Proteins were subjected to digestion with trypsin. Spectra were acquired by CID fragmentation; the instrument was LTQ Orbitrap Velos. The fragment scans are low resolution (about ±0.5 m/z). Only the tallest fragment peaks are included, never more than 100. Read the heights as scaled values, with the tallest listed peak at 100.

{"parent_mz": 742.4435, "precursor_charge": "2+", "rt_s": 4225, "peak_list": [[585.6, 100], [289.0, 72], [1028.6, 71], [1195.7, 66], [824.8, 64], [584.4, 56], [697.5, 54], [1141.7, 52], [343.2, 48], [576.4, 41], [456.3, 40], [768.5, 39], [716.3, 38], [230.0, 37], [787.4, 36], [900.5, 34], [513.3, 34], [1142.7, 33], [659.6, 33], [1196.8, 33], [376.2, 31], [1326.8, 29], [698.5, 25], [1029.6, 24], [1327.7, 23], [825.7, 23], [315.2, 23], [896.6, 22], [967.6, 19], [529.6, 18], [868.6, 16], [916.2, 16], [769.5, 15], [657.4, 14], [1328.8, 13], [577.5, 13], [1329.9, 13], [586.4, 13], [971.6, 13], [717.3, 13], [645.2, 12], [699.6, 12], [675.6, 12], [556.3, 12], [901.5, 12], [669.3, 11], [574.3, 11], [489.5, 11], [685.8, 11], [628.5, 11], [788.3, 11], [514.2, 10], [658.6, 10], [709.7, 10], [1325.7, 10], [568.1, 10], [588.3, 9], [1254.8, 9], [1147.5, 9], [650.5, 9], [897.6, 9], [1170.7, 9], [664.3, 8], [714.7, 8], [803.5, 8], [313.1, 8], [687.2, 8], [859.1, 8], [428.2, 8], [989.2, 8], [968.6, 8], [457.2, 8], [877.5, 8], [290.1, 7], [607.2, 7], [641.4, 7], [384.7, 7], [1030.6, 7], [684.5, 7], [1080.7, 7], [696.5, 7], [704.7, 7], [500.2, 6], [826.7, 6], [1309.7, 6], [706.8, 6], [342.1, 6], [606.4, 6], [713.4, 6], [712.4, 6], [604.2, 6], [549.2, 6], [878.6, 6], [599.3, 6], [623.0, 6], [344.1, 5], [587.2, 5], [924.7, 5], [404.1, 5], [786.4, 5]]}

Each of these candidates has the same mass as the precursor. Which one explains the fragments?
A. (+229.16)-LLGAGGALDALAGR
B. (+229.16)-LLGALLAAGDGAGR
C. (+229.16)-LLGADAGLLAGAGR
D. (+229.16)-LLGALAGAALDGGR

D, peptide (+229.16)-LLGALAGAALDGGR. Matched b and y ions: 13 for A, 11 for B, 12 for C and 22 for D.

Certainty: confident
Annotation: {"289.0": "y3", "404.1": "y4", "588.3": "y6", "716.3": "y8", "787.4": "y9", "900.5": "y10", "971.6": "y11", "1028.6": "y12", "1141.7": "y13", "343.2": "b1", "456.3": "b2", "513.3": "b3", "584.4": "b4", "697.5": "b5", "768.5": "b6", "896.6": "b8", "967.6": "b9", "1080.7": "b10", "1195.7": "b11", "1309.7": "b13", "500.2": "y5-NH3", "641.4": "y7-H2O", "315.2": "a1", "428.2": "a2", "556.3": "a4", "457.2": "b2 13C", "514.2": "b3 13C", "698.5": "b5 13C", "717.3": "y8 13C", "769.5": "b6 13C", "788.3": "y9 13C", "897.6": "b8 13C", "901.5": "y10 13C", "968.6": "b9 13C", "1029.6": "y12 13C", "1142.7": "y13 13C", "1196.8": "b11 13C"}